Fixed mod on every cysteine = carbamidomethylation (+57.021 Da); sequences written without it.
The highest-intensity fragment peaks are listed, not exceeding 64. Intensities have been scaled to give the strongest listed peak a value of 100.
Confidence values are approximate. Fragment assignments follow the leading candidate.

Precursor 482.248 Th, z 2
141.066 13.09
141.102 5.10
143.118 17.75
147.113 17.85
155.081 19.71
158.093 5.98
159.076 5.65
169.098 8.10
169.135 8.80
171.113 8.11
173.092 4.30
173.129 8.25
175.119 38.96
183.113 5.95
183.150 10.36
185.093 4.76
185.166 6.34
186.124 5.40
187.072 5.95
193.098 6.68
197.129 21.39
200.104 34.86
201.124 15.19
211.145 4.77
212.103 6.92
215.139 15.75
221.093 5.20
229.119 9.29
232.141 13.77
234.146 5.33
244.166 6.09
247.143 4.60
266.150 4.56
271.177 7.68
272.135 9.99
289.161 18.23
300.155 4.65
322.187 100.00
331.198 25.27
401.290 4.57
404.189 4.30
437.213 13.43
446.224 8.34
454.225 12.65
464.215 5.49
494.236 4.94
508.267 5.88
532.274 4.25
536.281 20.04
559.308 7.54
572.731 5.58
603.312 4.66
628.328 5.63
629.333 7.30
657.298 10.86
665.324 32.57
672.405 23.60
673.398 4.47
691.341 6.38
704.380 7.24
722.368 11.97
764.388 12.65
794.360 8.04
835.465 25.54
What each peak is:
y1 +R 175.12
y2 +F 322.19
y3 +N[Deamidated] 437.21
y4 +V 536.28
y5 +E 665.32
y6 +V 764.39
b3 +GAA 200.10
y1-NH3 158.09
int(AVE) 300.16
Best hit: GAAVEVN[Deamidated]FR [99%]
Modifications: deamidation on N7 | Backbone bonds with an ion: 6 of 8 | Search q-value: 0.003 | Measured neutral mass: 962.481 Da | Stretches of unproven order: G1-A3

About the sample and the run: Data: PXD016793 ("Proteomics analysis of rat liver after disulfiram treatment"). Species of origin: Rattus norvegicus. Experimental condition: strain: Sprague-Dawley; material: liver; treatment: none (standard diet alone); dose: 0 mg/kg body weight; medium: standard diet; time: 12 weeks. Proteins were digested with trypsin. Instrument used: Q Exactive. Fragmentation used: HCD.